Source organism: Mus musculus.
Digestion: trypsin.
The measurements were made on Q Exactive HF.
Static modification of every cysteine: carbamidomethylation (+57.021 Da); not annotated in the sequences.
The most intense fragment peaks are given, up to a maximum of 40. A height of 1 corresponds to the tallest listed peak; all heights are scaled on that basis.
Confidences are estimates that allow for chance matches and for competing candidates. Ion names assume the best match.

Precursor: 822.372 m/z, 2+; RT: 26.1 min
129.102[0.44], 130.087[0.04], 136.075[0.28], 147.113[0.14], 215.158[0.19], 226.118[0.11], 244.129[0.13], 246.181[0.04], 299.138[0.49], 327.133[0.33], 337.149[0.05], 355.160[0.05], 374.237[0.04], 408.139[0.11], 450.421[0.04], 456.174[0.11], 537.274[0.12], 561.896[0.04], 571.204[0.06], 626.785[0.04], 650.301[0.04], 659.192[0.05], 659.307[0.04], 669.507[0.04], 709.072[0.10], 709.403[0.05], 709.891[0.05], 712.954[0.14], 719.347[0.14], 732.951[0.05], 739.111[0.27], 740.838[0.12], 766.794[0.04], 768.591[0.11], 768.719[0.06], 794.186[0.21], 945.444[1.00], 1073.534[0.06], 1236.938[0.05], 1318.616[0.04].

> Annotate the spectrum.
y_1+ +K at 147.113 | y_2+ +V at 246.181 | y_4+ +AG at 374.237 | y_8+ at 719.347 | y_10+ +PE at 945.444 | y_11+ +K at 1073.534 | y_11++ at 537.274 | y_13++ +ED at 659.307 | y_14++ +Y at 740.838 | b_2+ +YY at 327.133 | b_3+ +E at 456.174 | b_4+ +D at 571.204 | y_1-H2O+ at 129.102 | y_1-NH3+ at 130.087 | y_13-H2O++ at 650.301 | a_2+ at 299.138 | int. DK at 244.129 | int. YED at 408.139 | imm. Y at 136.075

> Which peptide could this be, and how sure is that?
YYEDKPEGGACAGVK
How sure: 99%

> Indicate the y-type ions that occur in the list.
y1, y2, y4, y8, y10, y11, y13 and y14.

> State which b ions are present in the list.
b2, b3 and b4.